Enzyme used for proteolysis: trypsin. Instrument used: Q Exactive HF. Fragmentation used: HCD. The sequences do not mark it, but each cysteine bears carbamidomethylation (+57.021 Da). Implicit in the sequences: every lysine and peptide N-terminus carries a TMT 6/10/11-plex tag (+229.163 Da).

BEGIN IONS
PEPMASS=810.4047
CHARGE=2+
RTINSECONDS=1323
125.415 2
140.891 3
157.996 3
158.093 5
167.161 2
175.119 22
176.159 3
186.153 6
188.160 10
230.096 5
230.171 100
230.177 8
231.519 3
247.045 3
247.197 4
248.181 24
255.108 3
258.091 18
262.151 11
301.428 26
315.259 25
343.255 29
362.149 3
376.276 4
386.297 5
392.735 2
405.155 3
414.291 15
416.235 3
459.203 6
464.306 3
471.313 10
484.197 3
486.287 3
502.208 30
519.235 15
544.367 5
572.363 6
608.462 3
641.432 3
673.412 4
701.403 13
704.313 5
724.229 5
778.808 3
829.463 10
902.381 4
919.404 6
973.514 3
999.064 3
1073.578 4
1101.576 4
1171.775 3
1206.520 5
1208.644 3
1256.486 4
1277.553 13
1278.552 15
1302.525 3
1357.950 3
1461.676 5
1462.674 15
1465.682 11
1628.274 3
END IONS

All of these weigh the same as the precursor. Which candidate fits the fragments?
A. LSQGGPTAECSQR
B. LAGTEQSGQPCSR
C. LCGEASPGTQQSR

B fits best.

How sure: confident
Identified fragments: 158.093 (y1-NH3), 175.119 (y1), 230.096 (internal PC-CO), 230.171 (whole tag), 258.091 (internal PC), 262.151 (y2), 315.259 (a1), 343.255 (b1), 386.297 (a2), 405.155 (y3-NH3), 414.291 (b2), 471.313 (b3), 502.208 (y4-NH3), 519.235 (y4), 544.367 (a4), 572.363 (b4), 673.412 (a5), 701.403 (b5), 704.313 (y6), 829.463 (b6), 902.381 (y8-NH3), 919.404 (y8), 973.514 (b8), 1073.578 (a9), 1101.576 (b9), 1206.520 (y11), 1277.553 (y12), 1278.552 (y12 isotope)